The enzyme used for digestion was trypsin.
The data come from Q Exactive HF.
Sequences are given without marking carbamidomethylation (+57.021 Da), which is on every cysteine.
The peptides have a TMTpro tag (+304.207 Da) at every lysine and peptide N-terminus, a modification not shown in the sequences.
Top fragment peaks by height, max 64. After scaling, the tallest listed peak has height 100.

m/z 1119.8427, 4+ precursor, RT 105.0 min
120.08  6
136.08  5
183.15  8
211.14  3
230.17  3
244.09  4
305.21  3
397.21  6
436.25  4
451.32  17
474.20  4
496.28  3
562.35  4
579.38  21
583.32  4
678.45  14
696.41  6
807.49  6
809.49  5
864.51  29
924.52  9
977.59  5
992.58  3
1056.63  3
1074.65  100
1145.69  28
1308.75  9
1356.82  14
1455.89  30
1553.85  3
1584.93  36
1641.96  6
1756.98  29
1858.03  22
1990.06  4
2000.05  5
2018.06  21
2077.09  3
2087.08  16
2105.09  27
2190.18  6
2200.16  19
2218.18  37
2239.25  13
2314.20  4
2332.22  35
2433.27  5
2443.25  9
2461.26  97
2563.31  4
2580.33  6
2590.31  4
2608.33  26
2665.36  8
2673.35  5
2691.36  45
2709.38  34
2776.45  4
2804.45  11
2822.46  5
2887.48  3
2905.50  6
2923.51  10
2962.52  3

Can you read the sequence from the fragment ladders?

The neutral mass calculated from the precursor m/z 1119.8427 and charge 4+ is 4475.342 Da.

With water plus a proton (19.018) as the starting point, the y ladder from the C-terminus reads:
y1 451.32: +432.30 = K(+304.21)
y2 579.38: +128.06 = Q
y3 678.45: +99.07 = V
y4 807.49: +129.04 = E
y5 864.51: +57.02 = G
y6 977.59: +113.08 = L/I
y7 1074.65: +97.06 = P
y8 1145.69: +71.04 = A
y9 1308.75: +163.06 = Y
y? 1553.85: +245.10 = a gap consistent with M + N
Whole peptide (MH+) minus the last y ion: 2922.50 = a gap, left open

b ions in order from the N-terminus, measured from a proton (1.007):
b1 436.25: +435.24 = M with the terminal +304.21
b2 583.32: +147.07 = F
b3 696.41: +113.09 = L/I
b4 809.49: +113.08 = L/I
b5 924.52: +115.03 = D
b6 1356.82: +432.30 = K(+304.21)
b7 1455.89: +99.07 = V
b8 1584.93: +129.04 = E
b9 1641.96: +57.03 = G
b10 1756.98: +115.02 = D
b11 1858.03: +101.05 = T
b12 2018.06: +160.03 = C(+57.02)
b13 2105.09: +87.03 = S
b14 2218.18: +113.09 = L/I
b15 2332.22: +114.04 = N
b16 2461.26: +129.04 = E
b17 2608.33: +147.07 = F
b18 2709.38: +101.05 = T
b19 2822.46: +113.08 = L/I
b20 2923.51: +101.05 = T

From these steps alone: MFLLDKVEGDTCSLNEFTLT(245.10 Da)YAPLGEVQK. Read L as L or I.

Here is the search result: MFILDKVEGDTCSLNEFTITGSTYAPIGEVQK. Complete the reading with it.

245.10: GST, 245.101 by calculation
Whole peptide: calculated 4475.343 Da, measured 4475.342.

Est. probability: 0.99
Peak assignments: imm(F) (120.08), imm(Y) (136.08), int(PI-28) (183.15), int(PI) (211.14), int(NE) (244.09), intact tag (305.21), int(PIGE) (397.21), b1 (436.25), y1 (451.32), int(PIGEV) (496.28), y2-17 (562.35), y2 (579.38), b2 (583.32), y3 (678.45), b3 (696.41), y4 (807.49), b4 (809.49), y5 (864.51), b5 (924.52), y6 (977.59), y7-18 (1056.63), y7 (1074.65), y8 (1145.69), y9 (1308.75), b6 (1356.82), b7 (1455.89), y12 (1553.85), b8 (1584.93), b9 (1641.96), b10 (1756.98), b11 (1858.03), a12 (1990.06), b12-18 (2000.05), b12 (2018.06), a13 (2077.09), b13-18 (2087.08), b13 (2105.09), a14 (2190.18), b14-18 (2200.16), b14 (2218.18), b15-18 (2314.20), b15 (2332.22), a16 (2433.27), b16-18 (2443.25), b16 (2461.26), a17 (2580.33), b17-18 (2590.31), b17 (2608.33), b18-18 (2691.36), b18 (2709.38), b19-18 (2804.45), b19 (2822.46), b20-18 (2905.50), b20 (2923.51), b21-18 (2962.52)